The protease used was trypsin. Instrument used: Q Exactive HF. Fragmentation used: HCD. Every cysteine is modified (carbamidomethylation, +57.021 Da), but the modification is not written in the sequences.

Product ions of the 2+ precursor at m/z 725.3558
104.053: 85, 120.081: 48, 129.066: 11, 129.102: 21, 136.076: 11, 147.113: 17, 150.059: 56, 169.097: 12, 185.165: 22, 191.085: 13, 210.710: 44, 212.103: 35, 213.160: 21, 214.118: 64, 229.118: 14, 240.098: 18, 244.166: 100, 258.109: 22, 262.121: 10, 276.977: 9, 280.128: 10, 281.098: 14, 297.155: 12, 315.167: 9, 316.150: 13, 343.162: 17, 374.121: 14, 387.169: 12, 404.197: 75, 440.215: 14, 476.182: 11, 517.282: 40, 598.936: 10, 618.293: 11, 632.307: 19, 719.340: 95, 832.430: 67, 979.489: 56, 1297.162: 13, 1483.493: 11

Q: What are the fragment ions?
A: 120.08 is imm(F), 129.10 is y1-H2O, 147.11 is y1, 214.12 is b3, 229.12 is internal VE, 240.10 is internal EQ-H2O, 244.17 is y2, 258.11 is internal EQ, 315.17 is a4, 316.15 is internal ISD, 343.16 is b4, 387.17 is y3-NH3, 404.20 is y3, 476.18 is internal SDIC, 517.28 is y4, 618.29 is b6, 632.31 is y5, 719.34 is y6, 832.43 is y7, 979.49 is y8

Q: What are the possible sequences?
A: GGVEQFISDICPK (99%)

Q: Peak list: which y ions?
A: y1, y2, y3, y4, y5, y6, y7 and y8.

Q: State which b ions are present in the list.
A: b3, b4 and b6.

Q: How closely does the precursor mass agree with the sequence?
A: The calculated m/z is 725.3558, so the error is +0.1 ppm.

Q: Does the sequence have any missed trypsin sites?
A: Missed cleavages: none.